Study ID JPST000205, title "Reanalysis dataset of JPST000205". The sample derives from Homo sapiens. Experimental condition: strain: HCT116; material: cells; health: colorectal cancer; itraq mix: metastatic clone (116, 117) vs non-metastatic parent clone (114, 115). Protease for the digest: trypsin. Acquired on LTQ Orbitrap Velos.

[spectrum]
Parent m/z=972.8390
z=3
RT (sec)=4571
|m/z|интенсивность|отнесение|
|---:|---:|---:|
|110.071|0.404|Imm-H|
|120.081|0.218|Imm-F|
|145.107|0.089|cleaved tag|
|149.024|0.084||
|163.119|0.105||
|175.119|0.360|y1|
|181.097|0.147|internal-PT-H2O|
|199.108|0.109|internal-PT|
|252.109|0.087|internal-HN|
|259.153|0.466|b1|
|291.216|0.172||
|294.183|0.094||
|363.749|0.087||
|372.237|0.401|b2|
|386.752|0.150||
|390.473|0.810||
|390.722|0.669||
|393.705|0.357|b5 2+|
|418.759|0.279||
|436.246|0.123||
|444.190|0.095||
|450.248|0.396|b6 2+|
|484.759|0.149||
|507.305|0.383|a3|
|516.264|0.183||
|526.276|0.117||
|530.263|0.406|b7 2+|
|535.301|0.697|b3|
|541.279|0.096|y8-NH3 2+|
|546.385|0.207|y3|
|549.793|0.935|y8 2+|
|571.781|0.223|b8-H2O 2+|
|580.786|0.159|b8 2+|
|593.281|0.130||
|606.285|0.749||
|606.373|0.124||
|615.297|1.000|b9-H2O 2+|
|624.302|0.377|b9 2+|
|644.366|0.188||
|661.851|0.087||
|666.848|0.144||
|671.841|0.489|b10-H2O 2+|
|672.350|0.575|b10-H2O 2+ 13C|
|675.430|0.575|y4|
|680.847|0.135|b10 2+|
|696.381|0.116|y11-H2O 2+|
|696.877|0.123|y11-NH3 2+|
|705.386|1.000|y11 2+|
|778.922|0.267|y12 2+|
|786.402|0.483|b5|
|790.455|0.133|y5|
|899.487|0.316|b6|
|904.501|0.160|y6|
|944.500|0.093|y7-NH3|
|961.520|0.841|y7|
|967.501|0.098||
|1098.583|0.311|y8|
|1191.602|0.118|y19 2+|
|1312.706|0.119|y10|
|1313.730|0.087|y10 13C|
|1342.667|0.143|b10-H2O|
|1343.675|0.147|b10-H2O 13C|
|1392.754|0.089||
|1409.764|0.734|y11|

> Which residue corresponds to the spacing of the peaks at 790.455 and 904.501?
The residue mass of asparagine (N) is 114.043, which matches the gap of 114.046.

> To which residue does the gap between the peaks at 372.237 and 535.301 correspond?
A residue mass of 163.063, that of tyrosine (Y), matches the observed gap of 163.064.

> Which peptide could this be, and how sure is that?
(itraq4)-NLYHNLC(cam)TSLFPTIHGNDEVK(itraq4)R
Confidence: 99%

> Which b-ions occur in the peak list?
b1, b2, b3, b5, b6, b7, b8, b9 and b10.

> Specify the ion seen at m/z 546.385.
The peak at m/z 546.385 comes from y3, that is, the last 3 residues (VKR), charge 1+.

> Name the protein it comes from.
DNA replication licensing factor MCM6 (MCM6, Q14566), residues 345 to 366.

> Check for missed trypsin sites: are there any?
Missed cleavage count: 1; located after K21.